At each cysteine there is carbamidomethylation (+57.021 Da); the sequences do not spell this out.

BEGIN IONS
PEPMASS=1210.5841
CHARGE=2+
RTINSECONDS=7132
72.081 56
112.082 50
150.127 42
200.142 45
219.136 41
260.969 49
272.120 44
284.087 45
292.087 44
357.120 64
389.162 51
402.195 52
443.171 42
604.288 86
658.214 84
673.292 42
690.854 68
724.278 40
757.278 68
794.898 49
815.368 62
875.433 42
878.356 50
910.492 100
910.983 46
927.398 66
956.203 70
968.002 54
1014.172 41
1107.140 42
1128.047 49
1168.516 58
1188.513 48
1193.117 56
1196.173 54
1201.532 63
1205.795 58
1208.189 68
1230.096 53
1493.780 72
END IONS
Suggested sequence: (pyro)-QMNEDGVAVILNLLGEHYHER (highly likely)
PTMs: cyclisation to pyroglutamate on the N-terminus | Matched intensity: 32% | Cleavages seen: 9 of 20 | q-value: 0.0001 | Protein match: proline dehydrogenase (yusM, I3R1E5) | Residues: 24-44
Ion assignments: 72.081: immonium V, 357.120: b3, 604.288: y4, 658.214: b6, 690.854: y11++, 757.278: b7, 910.492: y16++, 927.398: b9, 968.002: y17++, 1493.780: b14

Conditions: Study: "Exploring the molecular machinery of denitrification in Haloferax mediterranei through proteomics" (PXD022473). The material is from Haloferax mediterranei ATCC 33500. Sample conditions: strain: R-4 (ATCC 33500); material: membrane fraction (detergent micelles); genotype: wild type; treatment: anaerobic with 50 mM nitrate (denitrifying); time: 6 days anaerobic incubation; medium: 20% salt water with 0.5% yeast extract; extract: Triton X-100 solubilised membrane proteins; method: reversed-phase peptide LC, positive ESI QTOF, Auto MS/MS. Digestion of the proteins employed trypsin. Fragmentation technique: CID.